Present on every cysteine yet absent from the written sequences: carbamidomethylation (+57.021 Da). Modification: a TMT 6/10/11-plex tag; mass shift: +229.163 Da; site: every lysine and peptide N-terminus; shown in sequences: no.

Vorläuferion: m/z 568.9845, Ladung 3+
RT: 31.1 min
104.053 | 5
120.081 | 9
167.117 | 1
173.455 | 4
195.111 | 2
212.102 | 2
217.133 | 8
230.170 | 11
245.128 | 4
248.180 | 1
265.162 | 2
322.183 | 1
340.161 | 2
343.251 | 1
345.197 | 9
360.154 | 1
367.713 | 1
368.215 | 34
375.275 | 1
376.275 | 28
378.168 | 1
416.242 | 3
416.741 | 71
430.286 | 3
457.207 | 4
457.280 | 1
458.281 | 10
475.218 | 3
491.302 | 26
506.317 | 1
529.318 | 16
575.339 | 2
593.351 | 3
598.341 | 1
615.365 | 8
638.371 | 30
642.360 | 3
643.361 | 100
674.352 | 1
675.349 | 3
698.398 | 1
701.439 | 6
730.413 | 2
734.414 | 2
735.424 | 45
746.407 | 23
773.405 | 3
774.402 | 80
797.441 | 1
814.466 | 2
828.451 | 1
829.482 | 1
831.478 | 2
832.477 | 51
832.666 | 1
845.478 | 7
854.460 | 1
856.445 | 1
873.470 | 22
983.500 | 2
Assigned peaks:
- 376.275: y1
- 491.302: y2
- 638.371: y3
- 735.424: y4
- 368.215: y4^2
- 832.477: y5
- 416.741: y5^2
- 345.197: b1
- 458.281: b2
- 529.318: b3
- 643.361: b4
- 774.402: b5
- 873.470: b6
- 814.466: y5-18
- 856.445: b6-17
- 430.286: a2
- 615.365: a4
- 746.407: a5
- 845.478: a6
- 167.117: PP-28 internal
- 195.111: PP internal
- 217.133: PF-28 internal
- 245.128: PF internal
- 360.154: PFD internal
- 457.207: PPFD internal
- 104.053: M immonium
- 120.081: F immonium
- 230.170: whole tag
Peptide matches:
  N[Deamidated]IANMVPPFDK - high
PTMs: deamidation on N1
Calculated mass: 1703.9322 Da
Share of listed intensity explained: 91%
Bond coverage: 10 of 10
Order not fixed by the main ion series: none

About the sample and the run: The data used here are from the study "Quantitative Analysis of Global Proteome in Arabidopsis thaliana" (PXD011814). The sample originates from Arabidopsis thaliana. Quantitative proteomics of Arabidopsis thaliana seedlings comparing the gr1 mutant with wild type. Samples were TMT 6-plex labelled, pooled and fractionated by high pH reverse-phase HPLC, so each run is one fraction of the mixed sample. Proteins were subjected to digestion with trypsin. Recorded with HCD fragmentation (instrument: Q Exactive).